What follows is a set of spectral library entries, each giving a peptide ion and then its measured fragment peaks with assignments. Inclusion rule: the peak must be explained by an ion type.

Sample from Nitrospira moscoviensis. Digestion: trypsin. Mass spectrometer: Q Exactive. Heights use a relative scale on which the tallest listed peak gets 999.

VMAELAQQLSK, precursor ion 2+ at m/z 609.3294
86.097 248 immonium L/I
101.071 103 immonium Q
104.053 159 immonium M
129.102 178 y1-H2O+
130.086 55 y1-NH3+
147.112 93 y1+
203.120 999 a2+
231.115 443 b2+
234.144 150 y2+
302.153 123 b3+
313.186 47 internal LAQ
314.170 94 internal AEL
328.160 108 internal AQQ
332.127 78 internal MAE
347.226 97 y3+
385.206 50 internal AELA
431.195 44 b4+
441.245 84 internal LAQQ
458.259 67 y4-NH3+
475.285 87 y4+
586.318 77 y5-NH3+
603.340 58 y5+
674.385 196 y6+
787.458 223 y7+
916.505 99 y8+
987.545 234 y9+
Confidence in the match: firm

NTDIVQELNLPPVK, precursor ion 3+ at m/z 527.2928
129.101 97 y1-H2O+
130.085 73 y1-NH3+
147.112 166 y1+
169.132 62 internal PV-CO
188.101 124 a2+
197.128 86 internal PV
200.139 75 internal VQ-CO
201.122 252 internal DI-CO
216.096 334 b2+
228.133 187 internal VQ
229.116 90 internal DI
258.107 92 internal QE
294.179 130 internal PPV
313.115 96 b3-H2O+
331.123 265 b3+
343.233 192 y3+
422.275 64 y4-H2O+
440.284 999 y4+
444.208 197 b4+
543.276 75 b5+
667.411 198 y6+
780.493 103 y7+
Confidence in the match: firm